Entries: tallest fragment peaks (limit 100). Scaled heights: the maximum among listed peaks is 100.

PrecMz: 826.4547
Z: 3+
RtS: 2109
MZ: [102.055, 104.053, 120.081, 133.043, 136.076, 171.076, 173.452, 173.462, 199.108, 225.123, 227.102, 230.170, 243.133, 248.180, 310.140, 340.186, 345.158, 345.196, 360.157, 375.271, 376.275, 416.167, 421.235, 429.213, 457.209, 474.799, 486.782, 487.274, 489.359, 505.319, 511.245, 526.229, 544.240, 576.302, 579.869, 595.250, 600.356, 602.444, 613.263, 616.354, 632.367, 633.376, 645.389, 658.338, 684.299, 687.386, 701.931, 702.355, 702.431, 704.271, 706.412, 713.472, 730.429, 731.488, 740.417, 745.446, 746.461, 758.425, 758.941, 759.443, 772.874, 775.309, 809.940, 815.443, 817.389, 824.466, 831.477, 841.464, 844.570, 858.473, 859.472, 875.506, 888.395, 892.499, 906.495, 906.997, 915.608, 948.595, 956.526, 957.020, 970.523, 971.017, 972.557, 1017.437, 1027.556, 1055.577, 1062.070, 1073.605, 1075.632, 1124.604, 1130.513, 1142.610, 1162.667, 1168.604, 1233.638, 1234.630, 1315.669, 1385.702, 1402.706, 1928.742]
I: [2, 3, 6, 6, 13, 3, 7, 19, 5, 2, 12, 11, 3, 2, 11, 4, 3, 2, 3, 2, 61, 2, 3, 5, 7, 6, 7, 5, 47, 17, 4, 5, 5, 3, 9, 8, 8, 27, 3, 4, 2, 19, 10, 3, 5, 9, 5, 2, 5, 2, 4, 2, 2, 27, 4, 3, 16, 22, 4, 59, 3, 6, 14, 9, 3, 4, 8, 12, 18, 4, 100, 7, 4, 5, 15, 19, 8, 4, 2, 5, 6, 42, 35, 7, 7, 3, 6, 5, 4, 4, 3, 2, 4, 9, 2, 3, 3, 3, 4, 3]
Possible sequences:
1) (tmt)-EQLSATPPDFSC(cam)ALELLK(tmt) [99%]
Modified residues: a TMT 6/10/11-plex tag on the N-terminus, carbamidomethylation on C12 and a TMT 6/10/11-plex tag on K18
Formula: C105[13C]8H183N23[15N]2O34S
Theoretical neutral mass: 2476.3289 Da
Precursor error: +5.4 ppm
Intensity explained: 48%
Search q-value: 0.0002
Taxon: Homo sapiens
Residues whose order the peaks leave open: E1-Q2, P8-D9
Fragment assignments:
y1 376.275
y2 489.359
y3 602.444
y4 731.488
y5 844.570
y6 915.608
y7 1075.632
y8 1162.667
y12 2+ 809.940
b2 487.274
b3 600.356
b4 687.386
b5 758.425
b6 859.472
b7 956.526
b9 1168.604
b10 1315.669
b11 1402.706
y4-H2O 713.472
b5-H2O 740.417
b6-H2O 841.464
a5 730.429
a6 831.477
int TP 199.108
int LE-H2O 225.123
int LE 243.133
int PPD 310.140
int C(cam)AL 345.158
int PDF 360.157
int PPDF 457.209
int PPDFS 544.240
int PPDFSC(cam) 704.271
imm E 102.055
imm F 120.081
imm C(cam) 133.043
whole tag 230.170

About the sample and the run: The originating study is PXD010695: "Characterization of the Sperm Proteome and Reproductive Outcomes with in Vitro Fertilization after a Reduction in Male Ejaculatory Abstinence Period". The sample under study is from Homo sapiens. Sample details: material: sperm from semen; clinical group: normal. Digestion protease: trypsin. These are HCD spectra acquired on Orbitrap Fusion.